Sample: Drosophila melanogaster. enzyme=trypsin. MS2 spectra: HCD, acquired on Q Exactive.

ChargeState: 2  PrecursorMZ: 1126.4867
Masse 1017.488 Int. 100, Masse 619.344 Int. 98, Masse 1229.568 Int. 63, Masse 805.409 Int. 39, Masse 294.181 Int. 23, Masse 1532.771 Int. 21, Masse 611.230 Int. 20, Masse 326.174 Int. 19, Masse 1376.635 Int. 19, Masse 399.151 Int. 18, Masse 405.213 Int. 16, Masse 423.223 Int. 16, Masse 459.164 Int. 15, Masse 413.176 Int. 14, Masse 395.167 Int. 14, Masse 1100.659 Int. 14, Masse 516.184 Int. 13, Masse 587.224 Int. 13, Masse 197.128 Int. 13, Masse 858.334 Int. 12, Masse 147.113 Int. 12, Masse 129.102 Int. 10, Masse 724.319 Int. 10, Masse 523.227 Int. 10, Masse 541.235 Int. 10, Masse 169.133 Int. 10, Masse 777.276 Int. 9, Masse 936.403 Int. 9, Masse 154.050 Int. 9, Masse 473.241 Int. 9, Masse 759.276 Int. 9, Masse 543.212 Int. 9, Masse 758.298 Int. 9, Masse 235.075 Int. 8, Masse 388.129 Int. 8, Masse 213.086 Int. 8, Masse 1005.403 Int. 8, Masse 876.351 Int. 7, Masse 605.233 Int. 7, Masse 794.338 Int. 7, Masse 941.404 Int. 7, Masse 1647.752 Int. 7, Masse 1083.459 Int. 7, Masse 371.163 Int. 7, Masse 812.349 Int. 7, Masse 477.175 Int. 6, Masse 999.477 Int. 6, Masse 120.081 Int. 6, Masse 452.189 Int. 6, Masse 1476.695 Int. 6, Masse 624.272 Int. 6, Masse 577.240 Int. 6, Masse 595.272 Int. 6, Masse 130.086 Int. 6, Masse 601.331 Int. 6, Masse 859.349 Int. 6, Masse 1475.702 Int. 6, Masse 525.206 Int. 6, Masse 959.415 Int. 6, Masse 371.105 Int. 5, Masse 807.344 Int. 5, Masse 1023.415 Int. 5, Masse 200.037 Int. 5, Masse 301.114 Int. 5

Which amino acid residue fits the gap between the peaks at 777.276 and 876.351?
Observed 99.075, residue mass 99.068, matched to valine (V).

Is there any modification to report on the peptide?
Yes, the peptide carries oxidation on M2.

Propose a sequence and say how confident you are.
SM[Oxidation]GGGAGAGDVFPDPDGEPVEFK - strong

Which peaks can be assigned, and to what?
1017.488 (y9), 619.344 (y5), 1229.568 (y11), 805.409 (y7), 294.181 (y2), 611.230 (int. PDPDGE), 1376.635 (y12), 399.151 (int. PDGE), 405.213 (y3-H2O), 423.223 (y3), 459.164 (b6-H2O), 413.176 (b6-CH4SO), 516.184 (b7-H2O), 587.224 (b8-H2O), 197.128 (int. PV), 858.334 (b11-H2O), 147.113 (y1), 129.102 (y1-H2O), 541.235 (b8-CH4SO), 169.133 (int. PV-CO), 777.276 (b10), 473.241 (int. PVEF), 759.276 (b10-H2O), 235.075 (b2), 388.129 (b5-H2O), 213.086 (int. PD), 1005.403 (b12-H2O), 876.351 (b11), 605.233 (b8), 1647.752 (y15), 812.349 (b11-CH4SO), 477.175 (b6), 999.477 (y9-H2O), 120.081 (imm F), 1476.695 (y13 isotope), 577.240 (a8), 595.272 (int. PDGEPV), 130.086 (y1-NH3), 601.331 (y5-H2O), 1475.702 (y13), 959.415 (b12-CH4SO), 1023.415 (b12), 301.114 (int. GAGD)